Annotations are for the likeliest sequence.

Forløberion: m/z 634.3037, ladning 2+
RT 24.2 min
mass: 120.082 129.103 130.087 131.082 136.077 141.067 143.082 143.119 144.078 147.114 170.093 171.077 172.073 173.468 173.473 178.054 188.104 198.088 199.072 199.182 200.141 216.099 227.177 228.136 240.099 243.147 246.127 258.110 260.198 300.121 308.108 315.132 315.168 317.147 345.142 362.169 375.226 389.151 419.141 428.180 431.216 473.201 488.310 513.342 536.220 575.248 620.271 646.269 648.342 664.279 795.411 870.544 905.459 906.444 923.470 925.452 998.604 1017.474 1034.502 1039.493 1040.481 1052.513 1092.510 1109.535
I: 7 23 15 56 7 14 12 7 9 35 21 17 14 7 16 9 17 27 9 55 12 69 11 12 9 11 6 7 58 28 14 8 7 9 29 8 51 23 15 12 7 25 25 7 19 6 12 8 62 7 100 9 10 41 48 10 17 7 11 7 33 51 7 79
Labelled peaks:
147.114 → y1 +K
260.198 → y2 +L
375.226 → y3 +D
488.310 → y4 +I
648.342 → y5 +C(cam)
795.411 → y6 +F
923.470 → y7 +Q
1052.513 → y8 +E
1109.535 → y9 +G
216.099 → b2 +(cam)-TG
345.142 → b3 +E
473.201 → b4 +Q
620.271 → b5 +F
129.103 → y1-18
130.087 → y1-17
905.459 → y7-18
906.444 → y7-17
1034.502 → y8-18
1092.510 → y9-17
198.088 → b2-18
131.082 → a1
188.104 → a2
317.147 → a3
240.099 → int(EQ-18)
258.110 → int(EQ)
308.108 → int(FC(cam))
315.132 → int(GEQ)
389.151 → int(C(cam)ID)
536.220 → int(FC(cam)ID)
120.082 → imm F
Best hit: (cam)-TGEQFC(cam)IDLK
Probability correct: 80%
Other contenders: none of these (prob. 20%)
Observed mass: 1266.593 Da

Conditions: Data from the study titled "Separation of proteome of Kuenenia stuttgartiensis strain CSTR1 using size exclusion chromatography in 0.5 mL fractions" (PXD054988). Source species: Candidatus Kuenenia stuttgartensis. Experimental condition: run type: fraction series; strain: CSTR1; material: cell extract; extract: size exclusion fraction F4 (0.5 mL); fraction: F4. The peptides result from digestion with trypsin. For these measurements the instrument was Orbitrap Fusion and fragmentation was done by HCD.